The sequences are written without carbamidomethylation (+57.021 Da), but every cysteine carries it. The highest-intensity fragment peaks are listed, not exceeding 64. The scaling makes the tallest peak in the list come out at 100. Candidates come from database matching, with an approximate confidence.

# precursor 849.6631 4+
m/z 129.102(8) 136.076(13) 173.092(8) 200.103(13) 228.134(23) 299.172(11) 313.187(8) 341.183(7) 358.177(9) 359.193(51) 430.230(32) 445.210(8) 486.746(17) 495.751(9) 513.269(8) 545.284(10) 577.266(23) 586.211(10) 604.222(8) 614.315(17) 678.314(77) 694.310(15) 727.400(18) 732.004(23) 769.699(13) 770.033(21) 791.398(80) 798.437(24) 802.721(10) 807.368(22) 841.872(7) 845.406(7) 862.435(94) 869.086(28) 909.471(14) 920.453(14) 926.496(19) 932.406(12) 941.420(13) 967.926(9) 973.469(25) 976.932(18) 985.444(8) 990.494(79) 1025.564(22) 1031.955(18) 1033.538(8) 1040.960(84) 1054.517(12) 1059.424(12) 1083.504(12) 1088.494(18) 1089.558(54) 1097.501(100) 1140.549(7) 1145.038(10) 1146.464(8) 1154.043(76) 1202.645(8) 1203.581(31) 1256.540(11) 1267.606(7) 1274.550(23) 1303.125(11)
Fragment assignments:
y(3) +PDK: 359.193
y(4) +A: 430.230
y(5) +M(ox): 577.266
y(6) +T: 678.314
y(7) +I: 791.398
y(8) +A: 862.435
y(9) +Q: 990.494
y(9)++: 495.751
y(10) +V: 1089.558
y(10)++: 545.284
y(11) +I: 1202.645
b(7): 604.222
b(11): 1059.424
b(12) +S: 1146.464
b(13) +K: 1274.550
b(18)++: 941.420
b(19)++ +A: 976.932
b(20)++ +Q: 1040.960
b(20)+++: 694.310
b(21)++ +L: 1097.501
b(21)+++: 732.004
b(22)++ +I: 1154.043
b(22)+++: 769.699
b(23)++ +V: 1203.581
b(23)+++: 802.721
b(24)++ +Q: 1267.606
b(24)+++: 845.406
b(25)++ +A: 1303.125
b(25)+++: 869.086
y(1)-H2O: 129.102
y(3)-H2O: 341.183
y(5)-CH4SO: 513.269
y(6)-CH4SO: 614.315
y(7)-CH4SO: 727.400
y(8)-CH4SO: 798.437
y(9)-CH4SO: 926.496
y(9)-NH3: 973.469
y(9)-H2O++: 486.746
y(10)-CH4SO: 1025.564
b(7)-H2O: 586.211
b(13)-H2O: 1256.540
b(18)-H2O++: 932.406
b(19)-H2O++: 967.926
b(20)-H2O++: 1031.955
b(21)-H2O++: 1088.494
b(22)-H2O++: 1145.038
a(2): 173.092
internal-AQ: 200.103
internal-VQ: 228.134
internal-VQA: 299.172
internal-SPK: 313.187
internal-PPY: 358.177
internal-PPYS: 445.210
immonium Y: 136.076
b(22)+++ isotope: 770.033
Suggested sequence: EASGGDSPKDDSKPPYSYAQLIVQAITM(ox)APDK (prob. 0.99)
Modifications: oxidation on M28
Molecular formula: C147H231N37O53S
Precursor mass error: -0.2 ppm
Bonds covered: 16 of 31
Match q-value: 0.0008
Species: Homo sapiens

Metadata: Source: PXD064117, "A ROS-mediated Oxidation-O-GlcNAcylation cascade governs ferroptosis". Sample origin: Homo sapiens. Sample details: material: immunoprecipitated FOXK2 protein; extract: FOXK2 immunoprecipitation, S-Trap digest. The protease used was trypsin. MS/MS on Orbitrap Fusion Lumos, fragmentation by HCD.